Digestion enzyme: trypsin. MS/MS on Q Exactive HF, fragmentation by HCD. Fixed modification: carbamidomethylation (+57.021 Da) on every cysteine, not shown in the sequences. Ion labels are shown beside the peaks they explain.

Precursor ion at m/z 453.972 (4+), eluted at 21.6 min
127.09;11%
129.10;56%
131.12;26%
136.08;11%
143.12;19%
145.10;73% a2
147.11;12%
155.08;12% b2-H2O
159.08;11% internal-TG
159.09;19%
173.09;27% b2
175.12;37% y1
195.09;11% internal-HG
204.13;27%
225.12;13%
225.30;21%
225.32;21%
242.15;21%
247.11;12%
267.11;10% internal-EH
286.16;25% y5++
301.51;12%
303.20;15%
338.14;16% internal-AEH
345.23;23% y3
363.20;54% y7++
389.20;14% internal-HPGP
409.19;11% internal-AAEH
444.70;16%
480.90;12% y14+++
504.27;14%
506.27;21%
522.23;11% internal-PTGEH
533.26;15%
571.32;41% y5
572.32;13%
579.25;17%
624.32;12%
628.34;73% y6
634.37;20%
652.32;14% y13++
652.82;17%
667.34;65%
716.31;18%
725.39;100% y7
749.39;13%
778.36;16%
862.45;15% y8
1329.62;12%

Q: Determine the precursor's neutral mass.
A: 1811.859 Da; that is (m/z − 1.00728) times 4.

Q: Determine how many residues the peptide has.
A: 18 residues long.

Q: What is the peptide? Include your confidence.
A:
1. TAAEHGPTGEHPGPEGIR | confident